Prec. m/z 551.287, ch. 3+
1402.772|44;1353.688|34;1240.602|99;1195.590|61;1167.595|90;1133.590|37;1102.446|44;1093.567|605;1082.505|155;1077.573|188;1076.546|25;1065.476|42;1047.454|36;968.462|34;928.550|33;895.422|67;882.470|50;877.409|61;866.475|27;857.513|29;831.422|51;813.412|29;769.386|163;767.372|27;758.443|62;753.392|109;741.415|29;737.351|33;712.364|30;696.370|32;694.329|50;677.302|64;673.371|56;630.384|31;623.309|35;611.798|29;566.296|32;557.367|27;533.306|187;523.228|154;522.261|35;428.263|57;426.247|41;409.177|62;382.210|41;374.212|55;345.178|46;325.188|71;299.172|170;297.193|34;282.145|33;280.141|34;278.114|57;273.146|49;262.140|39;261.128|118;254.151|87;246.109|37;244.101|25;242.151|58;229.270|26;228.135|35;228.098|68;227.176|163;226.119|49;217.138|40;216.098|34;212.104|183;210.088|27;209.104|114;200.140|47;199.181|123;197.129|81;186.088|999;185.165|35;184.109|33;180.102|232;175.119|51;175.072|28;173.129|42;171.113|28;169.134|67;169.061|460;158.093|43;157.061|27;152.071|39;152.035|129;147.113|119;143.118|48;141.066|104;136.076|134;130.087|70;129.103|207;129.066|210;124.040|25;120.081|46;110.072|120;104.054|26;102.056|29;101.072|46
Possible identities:
1. GQILM(+15.99)P(+15.99)NIGYGSNKK (about even, 55%)
Precursor neutral mass: 1650.839 Da
Explained peaks: 101.072 [Imm-Q] | 104.054 [Imm-M] | 129.103 [y1-H2O] | 130.087 [y1-NH3] | 136.076 [Imm-Y] | 147.113 [y1] | 158.093 [a2] | 169.061 [b2-NH3] | 186.088 [b2] | 278.114 [internal GYG] | 282.145 [b3-NH3] | 299.172 [b3] | 374.212 [internal ILM(+15.99)] | 533.306 [y5] | 611.798 [y11-H2O++] | 696.370 [y6] | 753.392 [y7] | 866.475 [y8] | 1076.546 [y10-NH3] | 1093.567 [y10] | 1240.602 [y11] | 1353.688 [y12] | 1402.772 [y13-CH4SO]

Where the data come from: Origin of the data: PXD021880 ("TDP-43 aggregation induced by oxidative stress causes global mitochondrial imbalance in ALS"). Sample source (organism): Mus musculus. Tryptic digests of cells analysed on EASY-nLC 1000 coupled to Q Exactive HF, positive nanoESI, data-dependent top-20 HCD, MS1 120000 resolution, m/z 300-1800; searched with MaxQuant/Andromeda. The proteins were cleaved with trypsin. Instrument = Q Exactive HF. Fragments with a clear isotope pattern were recalculated as singly charged ions.